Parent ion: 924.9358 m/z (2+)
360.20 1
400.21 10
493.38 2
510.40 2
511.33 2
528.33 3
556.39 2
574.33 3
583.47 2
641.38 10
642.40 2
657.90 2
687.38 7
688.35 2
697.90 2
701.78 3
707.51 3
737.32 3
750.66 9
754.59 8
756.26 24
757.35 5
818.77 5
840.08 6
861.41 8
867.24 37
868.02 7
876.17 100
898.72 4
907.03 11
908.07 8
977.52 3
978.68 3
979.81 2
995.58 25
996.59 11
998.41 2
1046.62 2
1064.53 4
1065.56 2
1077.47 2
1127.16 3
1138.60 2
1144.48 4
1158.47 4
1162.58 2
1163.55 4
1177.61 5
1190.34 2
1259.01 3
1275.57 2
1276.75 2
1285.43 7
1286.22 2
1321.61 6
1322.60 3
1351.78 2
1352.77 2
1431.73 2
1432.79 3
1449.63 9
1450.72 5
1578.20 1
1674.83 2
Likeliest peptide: DYASHLS[+79.9663]PGSIIQPQR
Confidence in the match: 99%
Next best: none close
Modifications: phosphorylation on S7; Elemental formula: C77H122N23O28P; Theoretical neutral mass: 1847.8567 Da; Mass error: +0.2 ppm; Explained intensity: 76%; Protein: Nuclear receptor corepressor 2 (NCOR2, Q9Y618); Residues: 48-63; Precursor neutral mass: 1847.857 Da
Fragment matches:
400.21  y3
528.33  y4
641.38  y5
754.59  y6
995.58  y9
1162.58  y10
1275.57  y11
750.66  y13^2+
867.24  y15^2+
574.33  b5
687.38  b6
1321.61  b12
1449.63  b13
1674.83  b15
510.40  y4-H2O
511.33  y4-NH3
977.52  y9-H2O
978.68  y9-NH3
1064.53  y10-H3PO4
1144.48  y10-H2O
1177.61  y11-H3PO4
756.26  b7-H3PO4
1077.47  b10-H2O
1351.78  b13-H3PO4
1431.73  b13-H2O
876.17  prec-H3PO4^2+
642.40  y5 iso1
688.35  b6 iso1
757.35  b7-H3PO4 iso1
979.81  y9-NH3 iso1
996.59  y9 iso1
1065.56  y10-H3PO4 iso1
1276.75  y11 iso1
1322.60  b12 iso1
1352.77  b13-H3PO4 iso1
1450.72  b13 iso1

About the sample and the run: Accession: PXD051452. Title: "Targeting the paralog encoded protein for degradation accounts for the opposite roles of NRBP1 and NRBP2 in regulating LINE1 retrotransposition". Species sampled: Homo sapiens. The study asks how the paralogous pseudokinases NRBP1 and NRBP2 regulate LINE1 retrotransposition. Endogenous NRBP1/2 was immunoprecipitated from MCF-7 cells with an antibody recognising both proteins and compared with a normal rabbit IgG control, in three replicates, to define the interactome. Protease used: trypsin. Expect fragment mass errors of up to 0.5 m/z.